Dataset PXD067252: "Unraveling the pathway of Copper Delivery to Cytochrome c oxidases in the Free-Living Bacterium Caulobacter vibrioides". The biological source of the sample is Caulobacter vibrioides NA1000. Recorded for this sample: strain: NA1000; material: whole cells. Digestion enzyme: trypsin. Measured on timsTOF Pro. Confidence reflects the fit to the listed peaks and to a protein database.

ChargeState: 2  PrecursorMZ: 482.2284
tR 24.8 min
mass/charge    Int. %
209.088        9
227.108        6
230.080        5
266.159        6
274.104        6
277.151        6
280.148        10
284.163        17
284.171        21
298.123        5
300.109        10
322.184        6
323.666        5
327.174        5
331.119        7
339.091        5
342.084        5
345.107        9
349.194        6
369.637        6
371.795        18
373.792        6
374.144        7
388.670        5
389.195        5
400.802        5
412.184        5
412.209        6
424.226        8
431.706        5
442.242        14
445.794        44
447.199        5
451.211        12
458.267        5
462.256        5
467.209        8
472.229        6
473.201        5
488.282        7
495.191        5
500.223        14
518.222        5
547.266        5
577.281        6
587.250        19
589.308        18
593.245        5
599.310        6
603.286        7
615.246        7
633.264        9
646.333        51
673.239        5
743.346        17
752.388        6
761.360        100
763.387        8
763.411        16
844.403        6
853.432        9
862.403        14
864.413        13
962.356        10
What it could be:
- TTDGFSAHK, 99%
Modified residues: none | Explained intensity: 39% | Protein's organism: Caulobacter vibrioides | Measured neutral mass: 962.442 Da
Assigned peaks: 284.171 [y2], 442.242 [y4], 589.308 [y5], 646.333 [y6], 323.666 [y6++], 761.360 [y7], 862.403 [y8], 431.706 [y8++], 266.159 [y2-H2O], 424.226 [y4-H2O], 743.346 [y7-H2O], 844.403 [y8-H2O], 274.104 [internal TDG]